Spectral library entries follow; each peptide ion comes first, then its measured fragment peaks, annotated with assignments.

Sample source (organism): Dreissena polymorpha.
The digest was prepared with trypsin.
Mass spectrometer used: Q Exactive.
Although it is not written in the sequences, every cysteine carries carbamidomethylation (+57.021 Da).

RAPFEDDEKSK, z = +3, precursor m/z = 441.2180
228.145 ... 100.0% b2; 129.102 ... 75.2% y1-H2O; 472.267 ... 68.1% b4; 102.055 ... 49.5% immonium E
409.746 ... 46.4%; 444.271 ... 41.7% a4; 175.119 ... 21.9%; 120.081 ... 19.5% immonium F
325.198 ... 17.2% b3; 234.145 ... 15.2% y2; 721.335 ... 15.1% y6; 240.134 ... 14.8%
362.239 ... 13.6% y3; 491.281 ... 12.9% y4; 200.151 ... 11.4% a2; 377.697 ... 11.0%
130.086 ... 10.3% y1-NH3; 147.112 ... 9.8% y1; 214.350 ... 9.4%; 832.367 ... 9.1% y7-H2O
601.309 ... 9.1% b5; 136.075 ... 8.8%; 850.371 ... 8.7% y7; 216.134 ... 8.3% y2-H2O
237.142 ... 7.3% y4-H2O²⁺; 110.072 ... 5.4%; 606.307 ... 5.1% y5; 573.314 ... 5.0% a5
157.108 ... 5.0%; 214.326 ... 4.8%; 149.105 ... 4.8%; 831.366 ... 4.7% b7
345.700 ... 4.6%; 669.330 ... 4.6%; 112.087 ... 4.4% immonium R-NH3; 448.232 ... 4.4%
435.235 ... 4.3%; 163.102 ... 4.2% b3²⁺; 387.725 ... 4.1%; 227.065 ... 3.7%
796.522 ... 3.6%; 503.294 ... 3.5%; 211.118 ... 3.5% b2-NH3; 183.124 ... 3.3%
722.330 ... 3.3%; 575.231 ... 3.1%; 130.050 ... 3.1%; 231.059 ... 3.0% internal-DD
151.085 ... 3.0%; 589.299 ... 3.0%; 222.124 ... 2.9%; 716.337 ... 2.8% b6
342.091 ... 2.8%; 215.138 ... 2.8%; 710.876 ... 2.7%
Assignment confidence: secure, 99%